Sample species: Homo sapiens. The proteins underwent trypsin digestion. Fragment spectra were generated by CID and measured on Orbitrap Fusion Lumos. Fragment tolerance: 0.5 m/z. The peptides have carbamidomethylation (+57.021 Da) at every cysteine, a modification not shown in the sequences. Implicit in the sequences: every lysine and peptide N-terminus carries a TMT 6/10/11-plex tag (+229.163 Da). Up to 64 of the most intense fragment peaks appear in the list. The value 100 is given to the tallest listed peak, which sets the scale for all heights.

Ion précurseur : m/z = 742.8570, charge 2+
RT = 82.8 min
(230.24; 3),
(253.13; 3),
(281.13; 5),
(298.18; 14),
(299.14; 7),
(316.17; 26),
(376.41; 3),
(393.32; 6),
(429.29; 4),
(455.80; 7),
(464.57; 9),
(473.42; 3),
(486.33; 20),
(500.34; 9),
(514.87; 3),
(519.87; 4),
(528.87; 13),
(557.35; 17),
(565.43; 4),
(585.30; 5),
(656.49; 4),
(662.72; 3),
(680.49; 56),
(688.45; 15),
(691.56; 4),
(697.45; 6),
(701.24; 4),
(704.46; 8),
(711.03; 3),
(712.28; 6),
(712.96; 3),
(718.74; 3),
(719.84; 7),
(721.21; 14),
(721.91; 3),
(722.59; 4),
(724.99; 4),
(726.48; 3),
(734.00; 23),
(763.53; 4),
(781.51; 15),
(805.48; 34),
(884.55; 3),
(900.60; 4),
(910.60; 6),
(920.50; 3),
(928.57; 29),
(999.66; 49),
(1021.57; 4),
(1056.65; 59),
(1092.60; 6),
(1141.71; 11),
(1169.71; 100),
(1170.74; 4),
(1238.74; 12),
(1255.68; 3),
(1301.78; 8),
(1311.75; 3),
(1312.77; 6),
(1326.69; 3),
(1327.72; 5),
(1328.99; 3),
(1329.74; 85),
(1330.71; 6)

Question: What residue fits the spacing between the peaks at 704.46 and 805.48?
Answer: Delta = 101.02; match: threonine (T) (residue mass 101.05).

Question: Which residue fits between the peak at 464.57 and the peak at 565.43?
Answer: The interval measures 100.86 and matches threonine (T), residue mass 101.05.

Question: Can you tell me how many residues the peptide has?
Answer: 11 amino acid residues.

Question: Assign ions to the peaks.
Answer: 298.18 y2-H2O; 316.17 y2; 393.32 b1; 429.29 y3; 464.57 b2; 486.33 y4; 557.35 y5; 565.43 b3; 680.49 b4; 704.46 y6; 734.00 precursor-H2O(2+); 763.53 b5-H2O; 781.51 b5; 805.48 y7; 900.60 a6; 910.60 b6-H2O; 920.50 y8; 928.57 b6; 999.66 b7; 1021.57 y9; 1056.65 b8; 1092.60 y10; 1141.71 a9; 1169.71 b9; 1170.74 b9 iso1; 1301.78 a10; 1311.75 b10-H2O; 1329.74 b10; 1330.71 b10 iso1

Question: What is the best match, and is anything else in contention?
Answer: YATDTFAGLCH 99%